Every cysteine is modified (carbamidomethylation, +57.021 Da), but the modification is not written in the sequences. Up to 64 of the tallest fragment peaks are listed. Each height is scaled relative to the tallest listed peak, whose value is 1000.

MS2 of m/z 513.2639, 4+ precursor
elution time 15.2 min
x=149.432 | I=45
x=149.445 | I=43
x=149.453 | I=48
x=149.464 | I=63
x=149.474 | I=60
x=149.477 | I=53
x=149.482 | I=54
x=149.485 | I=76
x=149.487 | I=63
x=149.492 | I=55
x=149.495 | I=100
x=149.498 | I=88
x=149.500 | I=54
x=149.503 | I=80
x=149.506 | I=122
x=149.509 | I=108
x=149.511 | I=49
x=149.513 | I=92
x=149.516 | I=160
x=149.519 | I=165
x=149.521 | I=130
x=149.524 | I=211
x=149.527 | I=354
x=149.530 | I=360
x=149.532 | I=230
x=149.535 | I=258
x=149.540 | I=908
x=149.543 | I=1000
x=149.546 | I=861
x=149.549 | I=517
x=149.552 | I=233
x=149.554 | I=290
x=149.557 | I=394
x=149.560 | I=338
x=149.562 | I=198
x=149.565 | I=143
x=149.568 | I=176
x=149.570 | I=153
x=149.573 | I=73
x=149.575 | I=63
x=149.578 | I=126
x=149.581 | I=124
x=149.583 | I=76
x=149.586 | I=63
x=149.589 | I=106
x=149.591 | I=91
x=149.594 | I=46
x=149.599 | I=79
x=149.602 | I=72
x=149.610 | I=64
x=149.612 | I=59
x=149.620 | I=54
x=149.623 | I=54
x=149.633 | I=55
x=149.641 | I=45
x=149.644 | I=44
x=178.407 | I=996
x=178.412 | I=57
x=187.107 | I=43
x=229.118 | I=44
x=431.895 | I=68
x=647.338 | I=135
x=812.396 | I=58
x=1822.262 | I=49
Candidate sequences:
  IDVVSENPGQTHFHTIQK (possible, 60%)
Observed mass: 2049.026 Da
Peak assignments:
b2	229.118
y11(3+)	431.895
y11(2+)	647.338
y14(2+)	812.396

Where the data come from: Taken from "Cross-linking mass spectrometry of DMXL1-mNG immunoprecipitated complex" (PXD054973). Sample from Homo sapiens. Conditions of this sample: strain: U2OS; material: cells; genotype: DMXL1-mNeonGreen tagged; extract: anti-mNeonGreen immunoprecipitate, DSSO cross-linked peptides. The proteins underwent trypsin digestion. Instrument and fragmentation method: Orbitrap Fusion Lumos, HCD.